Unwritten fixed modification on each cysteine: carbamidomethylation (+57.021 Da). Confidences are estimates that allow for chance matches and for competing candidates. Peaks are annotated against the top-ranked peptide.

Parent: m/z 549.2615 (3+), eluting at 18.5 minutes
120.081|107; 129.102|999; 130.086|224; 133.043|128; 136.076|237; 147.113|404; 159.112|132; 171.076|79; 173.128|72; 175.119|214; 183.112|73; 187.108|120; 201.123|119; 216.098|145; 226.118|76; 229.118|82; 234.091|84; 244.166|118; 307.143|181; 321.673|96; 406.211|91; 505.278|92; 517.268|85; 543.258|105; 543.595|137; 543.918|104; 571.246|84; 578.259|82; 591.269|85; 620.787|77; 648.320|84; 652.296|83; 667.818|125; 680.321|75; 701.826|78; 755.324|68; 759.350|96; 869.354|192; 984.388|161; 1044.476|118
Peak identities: 147.113 y1, 307.143 y2, 406.211 y3, 505.278 y4, 321.673 y5^2, 1044.476 y9, 652.296 y11^2, 701.826 y12^2, 571.246 b10^2, 620.787 b11^2, 129.102 y1-18, 130.086 y1-17, 578.259 y10-17^2, 226.118 b2-18, 543.258 prec-18^3, 133.043 imm C(cam), 543.595 prec-18^3 M+1
Candidate peptides:
#1 KDVMQGTDEHVVCK (99%)
Modifications: only the fixed ones
Precursor mass error: +1.6 ppm
Bond coverage: 8 of 13
From protein: Immunoglobulin heavy constant mu (IGHM, P01871)
Residues: 76-89
Residues the ladder does not order: K1-D2, M4-Q5, G6-E9

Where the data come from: The peptides come from proteins digested with trypsin.